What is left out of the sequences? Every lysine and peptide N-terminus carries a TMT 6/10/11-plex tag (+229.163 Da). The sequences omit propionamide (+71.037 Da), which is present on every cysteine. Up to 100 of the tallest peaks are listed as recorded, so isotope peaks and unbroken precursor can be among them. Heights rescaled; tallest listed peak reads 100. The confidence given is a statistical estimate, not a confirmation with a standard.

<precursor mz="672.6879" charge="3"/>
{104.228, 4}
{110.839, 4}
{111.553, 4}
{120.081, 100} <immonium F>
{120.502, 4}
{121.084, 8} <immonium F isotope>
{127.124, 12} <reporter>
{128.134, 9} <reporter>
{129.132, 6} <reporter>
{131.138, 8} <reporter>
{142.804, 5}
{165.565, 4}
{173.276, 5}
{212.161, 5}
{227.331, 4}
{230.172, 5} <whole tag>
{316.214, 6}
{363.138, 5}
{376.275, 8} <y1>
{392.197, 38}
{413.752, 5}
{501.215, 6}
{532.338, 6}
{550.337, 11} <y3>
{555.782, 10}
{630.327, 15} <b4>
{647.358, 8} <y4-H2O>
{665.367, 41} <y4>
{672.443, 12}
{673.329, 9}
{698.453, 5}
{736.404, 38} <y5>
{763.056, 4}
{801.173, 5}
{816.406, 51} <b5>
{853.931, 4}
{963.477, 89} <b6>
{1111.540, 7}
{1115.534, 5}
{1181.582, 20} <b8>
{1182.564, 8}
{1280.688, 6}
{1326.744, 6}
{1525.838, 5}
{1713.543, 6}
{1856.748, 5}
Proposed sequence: IDGDWFFAVADSSK (0.99)
Elemental formula: C88[13C]8H140N18[15N]2O27
Precursor error: +0.6 ppm
Bonds covered: 8 of 13
Source protein: Leucine-rich repeat LGI family member 3 (Lgi3, Q8K406)
Order taken from the database: I1-D4, F7-A8

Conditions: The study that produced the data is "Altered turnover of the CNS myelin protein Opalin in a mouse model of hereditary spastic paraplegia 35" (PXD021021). The sample material stems from Mus musculus. Experimental condition: material: brain myelin; mixed conditions: wild type and FA2H knockout at 6, 13 and 17 months. The proteins had been digested by trypsin. Spectra from LTQ Orbitrap Velos. Multiply charged fragments may be listed at their singly charged m/z, since the data were charge-deconvoluted.